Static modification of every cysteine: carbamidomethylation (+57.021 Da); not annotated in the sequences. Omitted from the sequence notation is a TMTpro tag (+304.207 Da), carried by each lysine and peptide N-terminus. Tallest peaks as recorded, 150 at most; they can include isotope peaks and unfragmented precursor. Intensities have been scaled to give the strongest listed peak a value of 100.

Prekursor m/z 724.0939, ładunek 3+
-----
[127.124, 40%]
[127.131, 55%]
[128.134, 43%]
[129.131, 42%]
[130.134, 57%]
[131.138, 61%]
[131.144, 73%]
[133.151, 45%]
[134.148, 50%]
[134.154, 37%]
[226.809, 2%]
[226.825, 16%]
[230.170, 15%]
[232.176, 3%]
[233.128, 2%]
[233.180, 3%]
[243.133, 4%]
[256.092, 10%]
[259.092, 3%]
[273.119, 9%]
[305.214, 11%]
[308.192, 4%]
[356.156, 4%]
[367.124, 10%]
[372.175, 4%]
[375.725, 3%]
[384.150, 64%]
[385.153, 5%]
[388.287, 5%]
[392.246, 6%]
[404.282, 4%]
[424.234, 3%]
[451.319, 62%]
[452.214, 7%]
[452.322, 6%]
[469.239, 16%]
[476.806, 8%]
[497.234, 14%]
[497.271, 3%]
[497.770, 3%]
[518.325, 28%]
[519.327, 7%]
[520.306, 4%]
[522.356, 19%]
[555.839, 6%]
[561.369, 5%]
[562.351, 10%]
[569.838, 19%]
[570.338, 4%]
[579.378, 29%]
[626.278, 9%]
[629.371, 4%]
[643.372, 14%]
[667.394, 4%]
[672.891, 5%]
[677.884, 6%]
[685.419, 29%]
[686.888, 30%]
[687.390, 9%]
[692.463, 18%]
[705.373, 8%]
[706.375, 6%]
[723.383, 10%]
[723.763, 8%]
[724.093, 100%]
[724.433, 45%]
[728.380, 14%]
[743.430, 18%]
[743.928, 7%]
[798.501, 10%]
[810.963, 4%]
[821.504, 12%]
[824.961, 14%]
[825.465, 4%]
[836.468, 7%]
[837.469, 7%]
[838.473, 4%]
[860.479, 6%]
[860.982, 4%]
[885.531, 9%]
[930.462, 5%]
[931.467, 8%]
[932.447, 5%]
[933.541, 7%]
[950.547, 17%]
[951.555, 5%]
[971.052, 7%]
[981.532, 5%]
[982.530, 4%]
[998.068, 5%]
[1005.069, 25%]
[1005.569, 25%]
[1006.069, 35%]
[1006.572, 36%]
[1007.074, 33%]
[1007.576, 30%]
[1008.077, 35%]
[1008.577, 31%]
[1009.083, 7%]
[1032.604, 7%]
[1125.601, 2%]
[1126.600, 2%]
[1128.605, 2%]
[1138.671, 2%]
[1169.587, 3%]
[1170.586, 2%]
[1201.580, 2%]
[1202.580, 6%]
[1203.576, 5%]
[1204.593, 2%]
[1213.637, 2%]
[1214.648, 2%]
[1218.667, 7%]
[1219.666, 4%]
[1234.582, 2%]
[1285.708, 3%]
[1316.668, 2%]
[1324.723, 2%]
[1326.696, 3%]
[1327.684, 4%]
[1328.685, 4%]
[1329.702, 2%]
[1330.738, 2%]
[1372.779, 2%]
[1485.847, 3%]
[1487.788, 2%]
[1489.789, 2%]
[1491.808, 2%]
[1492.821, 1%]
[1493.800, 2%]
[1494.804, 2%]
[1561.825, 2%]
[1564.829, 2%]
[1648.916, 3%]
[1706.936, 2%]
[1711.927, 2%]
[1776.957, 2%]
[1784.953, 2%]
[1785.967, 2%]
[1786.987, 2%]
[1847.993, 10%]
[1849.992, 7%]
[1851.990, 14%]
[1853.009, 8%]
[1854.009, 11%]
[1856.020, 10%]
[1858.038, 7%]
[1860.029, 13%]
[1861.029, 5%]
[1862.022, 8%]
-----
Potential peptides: {"SQKGEFSIYAK": "99%"}
Mods: only the fixed ones | Formula: C81[13C]21H163N17[15N]6O27 | Monoisotopic mass: 2169.2615 Da | Mass error: -0.8 ppm | Backbone bonds with an ion: 9 of 10 | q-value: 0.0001 | Protein's organism: Bdellovibrio bacteriovorus | Stretches of unproven order: G4-E5
Assigned peaks:
127.124 reporter ion
127.131 reporter ion
128.134 reporter ion
129.131 reporter ion
130.134 reporter ion
131.138 reporter ion
131.144 reporter ion
133.151 reporter ion
134.148 reporter ion
134.154 reporter ion
305.214 whole tag
392.246 b_1
451.319 y_1
452.322 y_1 13C
476.806 b_3^2+
520.306 b_2
522.356 y_2
569.838 b_5^2+
570.338 b_5^2+ 13C
643.372 b_6^2+
677.884 b_7-H2O^2+
685.419 y_3
686.888 b_7^2+
687.390 b_7^2+ 13C
724.093 precursor^3+
724.433 precursor^3+ 13C
743.430 b_8^2+
743.928 b_8^2+ 13C
798.501 y_4
824.961 b_9^2+
825.465 b_9^2+ 13C
860.479 b_10^2+
860.982 b_10^2+ 13C
885.531 y_5
1032.604 y_6
1138.671 b_5
1218.667 y_8
1219.666 y_8 13C
1372.779 b_7
1485.847 b_8
1648.916 b_9

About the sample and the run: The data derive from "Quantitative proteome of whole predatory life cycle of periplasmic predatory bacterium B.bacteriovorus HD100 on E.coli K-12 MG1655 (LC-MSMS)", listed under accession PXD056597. The sample analysed here came from Bdellovibrio bacteriovorus HD100. Sample conditions: strain: HD100 and K-12 MG1655; material: cell pellet; genotype: wild type; medium: Ca/HEPES buffer. enzyme=trypsin. Mass spectrometer: Orbitrap Fusion Lumos.